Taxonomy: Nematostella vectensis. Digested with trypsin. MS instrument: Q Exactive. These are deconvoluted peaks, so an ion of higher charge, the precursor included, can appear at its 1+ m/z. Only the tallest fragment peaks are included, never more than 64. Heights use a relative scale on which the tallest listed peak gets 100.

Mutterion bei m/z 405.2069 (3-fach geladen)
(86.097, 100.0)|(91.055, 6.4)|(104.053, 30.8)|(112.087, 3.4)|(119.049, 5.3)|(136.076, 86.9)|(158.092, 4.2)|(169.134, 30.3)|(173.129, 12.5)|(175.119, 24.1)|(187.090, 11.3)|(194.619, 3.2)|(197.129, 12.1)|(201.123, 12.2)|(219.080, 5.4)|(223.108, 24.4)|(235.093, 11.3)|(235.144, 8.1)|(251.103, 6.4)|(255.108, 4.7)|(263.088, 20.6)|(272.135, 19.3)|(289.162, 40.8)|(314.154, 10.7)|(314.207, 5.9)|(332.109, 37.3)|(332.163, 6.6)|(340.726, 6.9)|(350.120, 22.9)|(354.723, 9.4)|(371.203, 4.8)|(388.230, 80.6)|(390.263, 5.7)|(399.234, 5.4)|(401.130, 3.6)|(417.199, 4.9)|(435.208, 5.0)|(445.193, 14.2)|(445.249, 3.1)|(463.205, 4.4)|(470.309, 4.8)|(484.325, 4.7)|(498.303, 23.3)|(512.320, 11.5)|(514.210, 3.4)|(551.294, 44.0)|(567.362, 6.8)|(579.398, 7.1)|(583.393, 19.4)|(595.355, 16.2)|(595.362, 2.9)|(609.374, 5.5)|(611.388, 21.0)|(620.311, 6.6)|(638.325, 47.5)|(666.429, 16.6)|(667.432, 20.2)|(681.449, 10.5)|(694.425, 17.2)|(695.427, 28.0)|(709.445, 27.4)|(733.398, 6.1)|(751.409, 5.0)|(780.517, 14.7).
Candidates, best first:
- MMSLLSYVNR - firm
Elemental formula: C52H88N14O15S2
Calculated monoisotopic mass: 1212.5995 Da
Error: -0.5 ppm
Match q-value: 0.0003
Measured neutral mass: 1212.599 Da
Peak annotations: 86.097: Imm-L/I; 104.053: Imm-M; 112.087: Imm-R-NH3; 136.076: Imm-Y; 158.092: y1-NH3; 173.129: internal-SL-CO; 175.119: y1; 194.619: y3++; 201.123: internal-SL; 219.080: internal-MS; 223.108: internal-SY-CO; 235.093: a2; 251.103: internal-SY; 263.088: b2; 272.135: y2-NH3; 289.162: y2; 314.154: internal-MSL-H2O; 314.207: internal-SLL; 332.109: b3-H2O; 332.163: internal-MSL; 350.120: b3; 371.203: y3-NH3; 388.230: y3; 435.208: a4; 445.193: b4-H2O; 445.249: internal-MSLL; 463.205: b4; 551.294: y4; 620.311: y5-H2O; 638.325: y5; 733.398: y6-H2O; 751.409: y6